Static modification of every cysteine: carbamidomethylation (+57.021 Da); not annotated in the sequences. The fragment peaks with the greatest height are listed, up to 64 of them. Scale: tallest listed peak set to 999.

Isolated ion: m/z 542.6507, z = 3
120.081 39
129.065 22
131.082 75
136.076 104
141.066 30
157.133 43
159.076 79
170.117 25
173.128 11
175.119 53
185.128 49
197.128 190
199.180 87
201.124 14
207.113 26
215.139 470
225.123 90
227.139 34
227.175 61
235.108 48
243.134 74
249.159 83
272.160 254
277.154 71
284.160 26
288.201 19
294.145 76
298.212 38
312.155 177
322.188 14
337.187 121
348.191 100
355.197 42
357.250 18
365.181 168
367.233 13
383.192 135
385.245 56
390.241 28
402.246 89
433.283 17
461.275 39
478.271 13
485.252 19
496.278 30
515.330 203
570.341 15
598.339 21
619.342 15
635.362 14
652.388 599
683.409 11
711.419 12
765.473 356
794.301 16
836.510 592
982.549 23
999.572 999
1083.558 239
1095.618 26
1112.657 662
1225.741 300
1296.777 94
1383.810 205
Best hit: ELSALLYALHLNLR (strong); or EISALLYALHLNLR (very weak)
The sequence fits with Ile and with Leu.
Modified residues: none
Precursor error: +0.1 ppm
Explained intensity: 85%
Cleavages seen: 12 of 13
Measured neutral mass: 1624.930 Da
Order not shown by the fragments: E1-L2
Matched peaks, assuming the first:
y1	175.119
y2	288.201
y3	402.246
y4	515.330
y5	652.388
y6	765.473
y7	836.510
y8	999.572
y9	1112.657
y10	1225.741
y11	1296.777
y12	1383.810
b2	243.134
y5-NH3	635.362
y8-NH3	982.549
y12-H2O 2+	683.409
b2-H2O	225.123
b3-H2O	312.155
b4-H2O	383.192
b5-H2O	496.278
a2	215.139
int(SA-CO)	131.082
int(SA-H2O)	141.066
int(AL-CO)	157.133
int(SA)	159.076
int(LS-CO)	173.128
int(AL)	185.128
int(LL-CO)	199.180
int(LS)	201.124
int(YA-CO)	207.113
int(LL)	227.175
int(YA)	235.108
int(LY-CO)	249.159
int(LSA)	272.160
int(LY)	277.154
int(ALL)	298.212
int(ALH)	322.188
int(LYA)	348.191
int(LSAL)	385.245
int(LLY)	390.241
int(ALLY)	461.275
int(YALH)	485.252
imm. Y	136.076

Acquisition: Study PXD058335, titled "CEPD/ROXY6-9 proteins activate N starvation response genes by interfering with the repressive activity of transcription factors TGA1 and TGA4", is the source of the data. Sample organism: Arabidopsis thaliana. Digestion protease: trypsin. The data come from Q Exactive HF. Processing: isotope clusters collapsed and converted to charge 1; other peaks left as measured.